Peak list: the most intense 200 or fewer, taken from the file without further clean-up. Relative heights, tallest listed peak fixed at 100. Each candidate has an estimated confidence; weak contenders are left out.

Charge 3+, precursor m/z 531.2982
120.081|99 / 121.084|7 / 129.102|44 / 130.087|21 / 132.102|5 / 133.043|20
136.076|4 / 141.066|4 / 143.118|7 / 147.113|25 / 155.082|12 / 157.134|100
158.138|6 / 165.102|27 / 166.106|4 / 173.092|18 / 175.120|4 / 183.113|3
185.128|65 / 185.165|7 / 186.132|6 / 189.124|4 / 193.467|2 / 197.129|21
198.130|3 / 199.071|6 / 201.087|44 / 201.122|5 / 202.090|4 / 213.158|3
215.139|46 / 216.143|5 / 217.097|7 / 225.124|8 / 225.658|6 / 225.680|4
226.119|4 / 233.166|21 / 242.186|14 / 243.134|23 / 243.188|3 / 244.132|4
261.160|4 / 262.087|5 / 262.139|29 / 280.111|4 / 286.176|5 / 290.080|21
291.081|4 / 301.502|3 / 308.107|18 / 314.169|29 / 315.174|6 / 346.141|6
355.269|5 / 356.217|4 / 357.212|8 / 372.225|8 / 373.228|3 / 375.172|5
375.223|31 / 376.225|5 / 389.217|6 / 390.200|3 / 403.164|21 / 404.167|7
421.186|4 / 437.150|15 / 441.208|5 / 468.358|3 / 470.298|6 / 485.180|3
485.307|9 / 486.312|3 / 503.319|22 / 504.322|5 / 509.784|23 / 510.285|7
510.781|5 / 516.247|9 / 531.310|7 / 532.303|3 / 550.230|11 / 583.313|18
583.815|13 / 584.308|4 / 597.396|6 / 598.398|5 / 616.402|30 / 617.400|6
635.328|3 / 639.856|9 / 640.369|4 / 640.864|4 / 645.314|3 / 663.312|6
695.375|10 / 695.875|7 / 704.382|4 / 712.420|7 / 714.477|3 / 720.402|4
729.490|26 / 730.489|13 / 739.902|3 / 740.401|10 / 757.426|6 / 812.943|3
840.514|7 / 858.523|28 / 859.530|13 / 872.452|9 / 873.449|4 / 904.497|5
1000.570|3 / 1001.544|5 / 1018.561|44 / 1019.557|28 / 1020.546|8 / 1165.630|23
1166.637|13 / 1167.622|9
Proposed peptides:
1. LAELFC(cam)EILKLDK	confident, 99%
Mods: carbamidomethylation on C6
Chemical formula: C73H122N16O21S
Precursor mass error: +2.3 ppm
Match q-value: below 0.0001
Neutral mass: 1590.873 Da
Residues the ladder does not order: none
Annotated peaks: 157.134 is a2, 120.081 is imm. F, 185.128 is b2, 215.139 is internal EL-CO, 201.087 is internal AE, 129.102 is y1-H2O, 1018.561 is y8, 375.223 is y3, 616.402 is y5, 314.169 is b3, 262.139 is y2, 858.523 is y7, 1019.557 is y8 13C, 729.490 is y6, 147.113 is y1, 243.134 is internal EL, 1165.630 is y9, 509.784 is y8++, 503.319 is y4, 233.166 is internal LF-CO, 130.087 is y1-NH3, 290.080 is internal C(cam)E, 403.164 is internal C(cam)EI, 133.043 is imm. C(cam), 308.107 is internal FC(cam), 583.313 is y9++, 173.092 is internal AE-CO, 437.150 is internal FC(cam)E, 242.186 is internal LK, 730.489 is y6 13C, 859.530 is y7 13C, 583.815 is y9++ 13C, 1166.637 is y9 13C, 550.230 is internal ELFC(cam), 695.375 is y11-H2O++, 516.247 is internal C(cam)EIL, 485.307 is y4-H2O, 639.856 is y10++, 225.124 is internal EL-H2O, 357.212 is y3-H2O, 510.285 is y8++ 13C, 121.084 is imm. F 13C, 404.167 is internal C(cam)EI 13C, 840.514 is y7-H2O, 695.875 is y11-H2O++ 13C, 158.138 is a2 13C, 186.132 is b2 13C, 470.298 is internal LKLD, 315.174 is b3 13C, 376.225 is y3 13C, 504.322 is y4 13C, 286.176 is a3, 262.087 is internal C(cam)E-CO, 216.143 is internal EL-CO 13C, 355.269 is internal ILK, 704.382 is y11++, 291.081 is internal C(cam)E 13C, 202.090 is internal AE 13C, 244.132 is y2-H2O, 261.160 is internal LF, 356.217 is internal EIL, 280.111 is internal FC(cam)-CO, 486.312 is y4-H2O 13C, 739.902 is y12++, 243.188 is internal LK 13C, 468.358 is internal ILKL, 390.200 is internal ELF

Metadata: Species of origin: Streptomyces peucetius subsp. caesius. Proteins were subjected to digestion with trypsin. Recorded with HCD fragmentation (instrument: Q Exactive HF).